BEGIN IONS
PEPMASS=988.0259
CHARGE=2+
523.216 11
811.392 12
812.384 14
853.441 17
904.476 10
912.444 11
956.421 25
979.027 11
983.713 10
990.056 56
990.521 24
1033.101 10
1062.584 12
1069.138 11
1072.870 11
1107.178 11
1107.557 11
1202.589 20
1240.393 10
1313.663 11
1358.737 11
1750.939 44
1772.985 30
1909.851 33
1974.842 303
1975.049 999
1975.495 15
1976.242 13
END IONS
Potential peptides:
1) SDISTLGHLVVTTQGGYVK	0.60
2) anything else	0.40
Precursor neutral mass: 1974.037 Da
Fragment matches: 1975.049 is prec, 1772.985 is y17, 853.441 is y8, 811.392 is b8, 1358.737 is y13, 979.027 is prec-H2O++

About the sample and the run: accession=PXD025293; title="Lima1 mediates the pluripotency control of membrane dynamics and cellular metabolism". Organism(s): Mus musculus. Recorded for this sample: treatment: proximity-dependent biotinylation of Lima1 interactors; extract: anti-biotin antibody enrichment of biotinylated peptides. For digestion, trypsin was used. Instrument | timsTOF Pro. Where isotope peaks gave a fragment's charge, it was converted to its singly charged m/z.